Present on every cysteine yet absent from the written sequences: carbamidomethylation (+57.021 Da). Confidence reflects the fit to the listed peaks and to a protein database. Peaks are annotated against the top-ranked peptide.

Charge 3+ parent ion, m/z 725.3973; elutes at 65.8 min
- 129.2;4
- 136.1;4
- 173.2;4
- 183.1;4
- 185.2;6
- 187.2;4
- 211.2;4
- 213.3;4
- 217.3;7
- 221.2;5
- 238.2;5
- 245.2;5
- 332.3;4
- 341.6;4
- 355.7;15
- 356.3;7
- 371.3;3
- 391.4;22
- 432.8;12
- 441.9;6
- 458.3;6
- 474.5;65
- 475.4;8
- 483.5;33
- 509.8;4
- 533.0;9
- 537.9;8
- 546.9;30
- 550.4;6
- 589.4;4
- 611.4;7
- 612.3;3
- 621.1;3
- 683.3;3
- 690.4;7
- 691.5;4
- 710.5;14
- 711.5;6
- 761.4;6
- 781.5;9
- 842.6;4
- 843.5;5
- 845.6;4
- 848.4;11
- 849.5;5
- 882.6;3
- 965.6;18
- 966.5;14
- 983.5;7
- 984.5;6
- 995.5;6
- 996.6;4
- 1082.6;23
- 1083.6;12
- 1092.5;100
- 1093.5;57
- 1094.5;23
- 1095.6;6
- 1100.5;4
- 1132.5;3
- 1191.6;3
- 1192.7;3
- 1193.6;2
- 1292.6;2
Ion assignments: 1092.5 is y10+, 1093.5 is y10+ isotope, 483.5 is b10-H2O++, 546.9 is y10++, 1082.6 is b11+, 391.4 is b8++, 965.6 is b10-H2O+, 355.7 is b7++, 710.5 is b7+, 966.5 is b10-H2O+ isotope, 432.8 is b9-H2O++, 1083.6 is b11+ isotope, 848.4 is y8+, 781.5 is b8+, 533.0 is b11-H2O++, 690.4 is y6+, 611.4 is b6+, 983.5 is b10+, 995.5 is y9+, 711.5 is b7+ isotope, 458.3 is y4+, 761.4 is y7+, 441.9 is b9++, 849.5 is y8+ isotope, 691.5 is y6+ isotope, 996.6 is y9+ isotope, 589.4 is y5+, 882.6 is b9+, 1191.6 is y11+, 371.3 is y3+, 1192.7 is y11+ isotope, 612.3 is b6+ isotope, 1292.6 is y12+
Best match: QRLAAAVATTVPFSATMSPVR - 99%
PTMs: none; Theoretical neutral mass: 2173.1678 Da; Bond coverage: 13 of 20; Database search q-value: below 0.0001; Organism: Mus musculus; Order not shown by the fragments: Q1-A6, P19-R21

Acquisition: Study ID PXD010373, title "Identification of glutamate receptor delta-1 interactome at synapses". Sample from Mus musculus. Sample conditions: strain: Swiss; material: brain synaptic membrane fraction; time: postnatal day 15; extract: immunoprecipitation, on-bead tryptic digest. Digestion was done with trypsin. Instrument: Orbitrap Fusion Lumos; fragmentation: HCD. The fragment scans are low resolution (about ±0.5 m/z).